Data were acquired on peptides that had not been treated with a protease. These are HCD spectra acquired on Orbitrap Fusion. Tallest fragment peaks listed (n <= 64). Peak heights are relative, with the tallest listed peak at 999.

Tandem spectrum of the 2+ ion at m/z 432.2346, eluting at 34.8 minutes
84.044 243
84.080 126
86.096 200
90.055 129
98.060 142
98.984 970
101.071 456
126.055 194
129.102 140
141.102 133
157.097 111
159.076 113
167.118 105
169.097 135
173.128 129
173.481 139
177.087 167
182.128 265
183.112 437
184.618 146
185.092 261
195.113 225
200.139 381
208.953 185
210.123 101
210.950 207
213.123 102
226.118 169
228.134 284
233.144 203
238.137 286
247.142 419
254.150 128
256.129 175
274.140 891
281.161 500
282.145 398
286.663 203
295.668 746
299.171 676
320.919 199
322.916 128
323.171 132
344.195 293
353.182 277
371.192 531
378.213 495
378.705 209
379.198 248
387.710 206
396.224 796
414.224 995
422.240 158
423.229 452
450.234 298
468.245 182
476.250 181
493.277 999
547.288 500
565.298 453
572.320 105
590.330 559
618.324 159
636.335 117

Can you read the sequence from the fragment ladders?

For the precursor at m/z 432.2346 in charge state 2+, the neutral mass is 862.455 Da.

y series, reading in from the C-terminus, initial value water plus a proton (19.018):
y1 90.055: +71.037 = A
y2 177.087: +87.032 = S
y3 274.140: +97.053 = P
y4 371.192: +97.052 = P
y5 468.245: +97.053 = P
y6 565.298: +97.053 = P
y7 636.335: +71.037 = A
From: last y ion; to: whole peptide (MH+); difference: 227.13 = a gap consistent with A + R, or L/I + N, or Q + V

b ladder from the N-terminus, baseline proton = 1.007:
b2 228.134: +227.127 = a gap consistent with A + R, or L/I + N, or Q + V
b3 299.171: +71.037 = A
b4 396.224: +97.053 = P
b5 493.277: +97.053 = P
b6 590.330: +97.053 = P
From the final b ion to the full peptide (MH+, water subtracted): 255.12 = an unassigned stretch

Sequence with mass gaps: {227.127}APPPPSA.

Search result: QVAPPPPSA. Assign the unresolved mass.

227.127 = QV (calculated 227.127)
Total: 862.455 Da calculated, 862.455 Da from the precursor.

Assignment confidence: confident, 99%
Labelled peaks: y1 at 90.055, y2 at 177.087, y3 at 274.140, y4 at 371.192, y5 at 468.245, y6 at 565.298, y7 at 636.335, b2 at 228.134, b3 at 299.171, b4 at 396.224, b5 at 493.277, b6 at 590.330, y2-H2O at 159.076, y3-H2O at 256.129, y4-H2O at 353.182, y5-H2O at 450.234, y6-H2O at 547.288, y7-H2O at 618.324, b2-H2O at 210.123, b3-H2O at 281.161, b3-NH3 at 282.145, b4-H2O at 378.213, b4-NH3 at 379.198, b5-NH3 at 476.250, b6-H2O at 572.320, a1 at 101.071, a2 at 200.139, precursor-H2O^2 at 423.229, int. AP-CO at 141.102, int. PS-CO at 157.097, int. PP-CO at 167.118, int. AP at 169.097, int. PS at 185.092, int. PP at 195.113, Imm-Q-NH3 at 84.044